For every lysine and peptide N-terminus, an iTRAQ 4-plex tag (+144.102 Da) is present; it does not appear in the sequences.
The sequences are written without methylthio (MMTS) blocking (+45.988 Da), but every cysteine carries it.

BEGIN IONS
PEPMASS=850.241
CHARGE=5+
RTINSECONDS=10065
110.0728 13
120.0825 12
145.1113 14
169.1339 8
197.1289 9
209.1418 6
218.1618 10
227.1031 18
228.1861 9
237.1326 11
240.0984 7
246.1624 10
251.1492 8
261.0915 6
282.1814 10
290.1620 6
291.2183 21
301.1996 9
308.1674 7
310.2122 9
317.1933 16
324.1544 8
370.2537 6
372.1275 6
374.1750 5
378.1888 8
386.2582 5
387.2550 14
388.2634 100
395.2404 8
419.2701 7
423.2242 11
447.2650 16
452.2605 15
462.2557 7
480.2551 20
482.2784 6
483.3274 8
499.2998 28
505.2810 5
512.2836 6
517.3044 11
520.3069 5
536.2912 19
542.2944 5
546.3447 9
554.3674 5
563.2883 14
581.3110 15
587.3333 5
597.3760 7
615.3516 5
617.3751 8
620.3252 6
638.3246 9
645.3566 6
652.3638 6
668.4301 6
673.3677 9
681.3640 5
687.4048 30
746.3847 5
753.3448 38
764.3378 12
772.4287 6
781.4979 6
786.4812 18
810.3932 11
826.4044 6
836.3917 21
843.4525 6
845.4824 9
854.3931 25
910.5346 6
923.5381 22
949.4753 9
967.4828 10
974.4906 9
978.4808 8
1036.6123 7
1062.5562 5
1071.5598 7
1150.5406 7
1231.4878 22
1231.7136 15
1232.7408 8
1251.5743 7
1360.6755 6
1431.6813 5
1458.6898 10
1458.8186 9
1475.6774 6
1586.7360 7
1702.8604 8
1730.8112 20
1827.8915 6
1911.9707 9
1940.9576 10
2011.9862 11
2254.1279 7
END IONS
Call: TAYTGDTLCDLNKPIALEQMEFPEPVIHVAVEPK [99%]
PTMs: only the fixed ones; Cleavages seen: 22 of 33; From protein: Elongation factor G (fusA, B5ELX6); Protein's organism: Acidithiobacillus ferrooxidans; Observed mass: 4246.169 Da; Stretches of unproven order: T1-A2, C9-D10, L11-K13, L17-E18, Q19-F22, P23-E24, P25-V26, A30-V31
Annotated peaks: y1 +K = 291.2183, y2 +P = 388.2634, y3 +E = 517.3044, y5 +AV = 687.4048, y6 +V = 786.4812, y7 +H = 923.5381, y8 +I = 1036.6123, y10 +PV = 1232.7408, y12 +PE = 1458.8186, b2 +TA = 317.1933, b3 +Y = 480.2551, b4 +T = 581.3110, b5 +G = 638.3246, b6 +D = 753.3448, b7 +T = 854.3931, b8 +L = 967.4828, b10 +CD = 1231.4878, b13 +LNK = 1730.8112, b14 +P = 1827.8915, b15 +I = 1940.9576, b16 +A = 2011.9862, b18 +LE = 2254.1279, y2-H2O = 370.2537, y3-H2O = 499.2998, b3-H2O = 462.2557, b4-H2O = 563.2883, b5-H2O = 620.3252, b7-H2O = 836.3917, b8-H2O = 949.4753, a1 = 218.1618, a3 = 452.2605, a7 = 826.4044, int PV-CO = 169.1339, int PV = 197.1289, int PE = 227.1031, int HV = 237.1326, int IH = 251.1492, int PIA = 282.1814, int HVA = 308.1674, int PVI = 310.2122, int PEP = 324.1544, int PEPV = 423.2242, int PVIH = 447.2650, int LNKP = 597.3760, int DLNK = 615.3516, int PVIHVA = 617.3751, int PIALEQ = 652.3638, imm H = 110.0728, imm F = 120.0825

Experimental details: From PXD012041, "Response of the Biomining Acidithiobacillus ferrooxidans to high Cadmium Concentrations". Sample: Acidithiobacillus ferrooxidans ATCC 53993. Sample conditions: strain: ATCC 53993; material: cells; itraq mix: control (114), adapted to 100 mM CdSO4 (115), 60 min shock in 75 mM CdSO4 (116). Enzymatic digestion was performed using trypsin. Source instrument: TripleTOF 5600.